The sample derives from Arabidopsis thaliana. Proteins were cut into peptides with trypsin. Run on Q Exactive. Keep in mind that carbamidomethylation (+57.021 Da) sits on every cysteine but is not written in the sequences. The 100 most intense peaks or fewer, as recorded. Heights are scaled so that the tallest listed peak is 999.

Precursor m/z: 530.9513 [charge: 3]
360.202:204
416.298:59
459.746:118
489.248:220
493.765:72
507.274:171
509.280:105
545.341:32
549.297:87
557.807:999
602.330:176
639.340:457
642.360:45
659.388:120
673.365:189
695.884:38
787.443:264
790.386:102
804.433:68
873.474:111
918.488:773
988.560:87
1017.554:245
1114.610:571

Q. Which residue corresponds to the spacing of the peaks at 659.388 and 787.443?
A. The interval measures 128.055 and matches glutamine (Q), residue mass 128.059.

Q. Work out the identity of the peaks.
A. 416.298 y3; 545.341 y4; 659.388 y5; 787.443 y6; 918.488 y7; 459.746 y7^2; 1017.554 y8; 509.280 y8^2; 1114.610 y9; 557.807 y9^2; 639.340 y10^2; 695.884 y11^2; 507.274 y12^3; 673.365 b6; 642.360 y5-17; 549.297 y9-17^2

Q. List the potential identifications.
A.
1. AEIYPVMQNEIRK (confidence 99%)